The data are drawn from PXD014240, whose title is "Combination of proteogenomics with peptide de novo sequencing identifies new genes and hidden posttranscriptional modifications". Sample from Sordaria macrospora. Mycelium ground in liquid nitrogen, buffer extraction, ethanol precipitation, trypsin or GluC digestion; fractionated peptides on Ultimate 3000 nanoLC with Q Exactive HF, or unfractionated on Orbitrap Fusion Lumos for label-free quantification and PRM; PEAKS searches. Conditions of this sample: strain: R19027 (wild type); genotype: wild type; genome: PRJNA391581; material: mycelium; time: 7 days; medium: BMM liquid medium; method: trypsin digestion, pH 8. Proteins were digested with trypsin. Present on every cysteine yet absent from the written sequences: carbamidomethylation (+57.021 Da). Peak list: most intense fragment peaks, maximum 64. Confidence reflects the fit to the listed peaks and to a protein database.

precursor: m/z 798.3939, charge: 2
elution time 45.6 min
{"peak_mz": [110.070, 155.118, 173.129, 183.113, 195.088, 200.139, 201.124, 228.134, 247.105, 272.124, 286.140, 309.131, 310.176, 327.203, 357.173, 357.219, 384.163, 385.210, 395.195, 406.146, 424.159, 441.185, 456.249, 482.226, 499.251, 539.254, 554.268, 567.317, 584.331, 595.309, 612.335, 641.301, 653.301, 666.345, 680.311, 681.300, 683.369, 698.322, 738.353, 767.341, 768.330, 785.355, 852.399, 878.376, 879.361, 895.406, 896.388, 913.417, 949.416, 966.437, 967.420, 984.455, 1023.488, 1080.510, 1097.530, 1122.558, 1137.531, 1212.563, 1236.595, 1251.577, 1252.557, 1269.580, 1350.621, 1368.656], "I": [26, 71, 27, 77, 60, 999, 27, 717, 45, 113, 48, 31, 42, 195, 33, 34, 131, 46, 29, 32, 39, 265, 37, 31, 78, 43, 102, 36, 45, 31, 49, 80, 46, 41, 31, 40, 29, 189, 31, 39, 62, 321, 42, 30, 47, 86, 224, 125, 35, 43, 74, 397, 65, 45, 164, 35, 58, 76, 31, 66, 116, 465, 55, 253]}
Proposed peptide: NIVGDLAQSGSIGHNN - 0.99
Modified residues: none
Molecular formula: C65H106N22O25
Calculated monoisotopic mass: 1594.7699 Da
Precursor error: +2.1 ppm
Share of listed intensity explained: 88%
Source protein: Uncharacterized protein (SMACR_00508, A0A8S9A3A0)
Location: 82-97
Observed mass: 1594.773 Da
Peak assignments: 110.07 is imm(H), 173.13 is int SI-CO, 183.11 is int SI-H2O, 195.09 is int GH, 200.14 is a2, 201.12 is int SI, 228.13 is b2, 247.11 is y2, 272.12 is int VGD, 286.14 is int GDL, 309.13 is int GHN, 310.18 is b3-NH3, 327.20 is b3, 384.16 is y3, 385.21 is int IVGD, 424.16 is y4-NH3, 441.19 is y4, 482.23 is b5-NH3, 499.25 is b5, 554.27 is y5, 595.31 is b6-NH3, 612.34 is b6, 641.30 is y6, 666.35 is b7-NH3, 680.31 is y7-H2O, 681.30 is y7-NH3, 683.37 is b7, 698.32 is y7, 767.34 is y8-H2O, 768.33 is y8-NH3, 785.36 is y8, 895.41 is y9-H2O, 896.39 is y9-NH3, 913.42 is y9, 966.44 is y10-H2O, 967.42 is y10-NH3, 984.46 is y10, 1080.51 is y11-NH3, 1097.53 is y11, 1212.56 is y12, 1251.58 is y13-H2O, 1252.56 is y13-NH3, 1269.58 is y13, 1368.66 is y14